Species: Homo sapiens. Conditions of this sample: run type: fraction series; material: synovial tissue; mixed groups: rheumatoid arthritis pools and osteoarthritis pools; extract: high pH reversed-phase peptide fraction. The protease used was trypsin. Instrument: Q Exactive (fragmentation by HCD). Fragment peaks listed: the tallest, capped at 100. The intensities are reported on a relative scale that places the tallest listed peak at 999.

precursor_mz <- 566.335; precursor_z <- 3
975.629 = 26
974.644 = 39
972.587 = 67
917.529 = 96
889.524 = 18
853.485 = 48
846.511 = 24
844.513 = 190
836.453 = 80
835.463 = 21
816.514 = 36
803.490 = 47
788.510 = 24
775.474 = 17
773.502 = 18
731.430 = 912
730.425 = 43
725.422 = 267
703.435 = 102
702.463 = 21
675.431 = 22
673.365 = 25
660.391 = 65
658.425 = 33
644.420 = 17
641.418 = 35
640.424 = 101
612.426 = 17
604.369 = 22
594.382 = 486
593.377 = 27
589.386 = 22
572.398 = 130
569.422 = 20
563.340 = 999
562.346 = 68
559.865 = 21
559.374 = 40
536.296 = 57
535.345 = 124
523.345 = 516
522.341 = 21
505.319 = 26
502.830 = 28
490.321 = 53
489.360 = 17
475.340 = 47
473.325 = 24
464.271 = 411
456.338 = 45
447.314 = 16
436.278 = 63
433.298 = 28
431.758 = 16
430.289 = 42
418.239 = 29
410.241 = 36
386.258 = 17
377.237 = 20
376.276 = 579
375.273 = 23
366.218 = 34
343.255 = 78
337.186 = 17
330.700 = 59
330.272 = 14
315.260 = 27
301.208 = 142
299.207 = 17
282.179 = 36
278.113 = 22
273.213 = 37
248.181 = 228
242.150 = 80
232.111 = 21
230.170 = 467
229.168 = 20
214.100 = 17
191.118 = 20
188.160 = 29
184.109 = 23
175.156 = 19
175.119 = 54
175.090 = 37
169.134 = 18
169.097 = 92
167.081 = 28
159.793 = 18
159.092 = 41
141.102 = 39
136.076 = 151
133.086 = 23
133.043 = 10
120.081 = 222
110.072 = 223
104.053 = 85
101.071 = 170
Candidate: (tmt)-AYVPALQMAFK(tmt), near certain
Elemental formula: C75[13C]8H131N15[15N]2O18S | Bonds covered: 10 of 10 | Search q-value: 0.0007 | From protein: DNA-dependent protein kinase catalytic subunit (PRKDC, P78527) | Residues: 747-757 | Neutral mass: 1695.983 Da
Fragment annotation: 101.071 immonium Q, 104.053 immonium M, 120.081 immonium F, 136.076 immonium Y, 141.102 int. PA-CO, 169.097 int. PA, 230.170 tag ion, 242.150 int. LQ, 273.213 a1, 282.179 int. PAL, 301.208 b1, 376.276 y1, 410.241 int. PALQ, 436.278 a2, 464.271 b2, 523.345 y2, 535.345 a3, 563.340 b3, 594.382 y3, 660.391 b4, 703.435 a5, 725.422 y4, 731.430 b5, 816.514 a6, 836.453 y5-NH3, 844.513 b6, 853.485 y5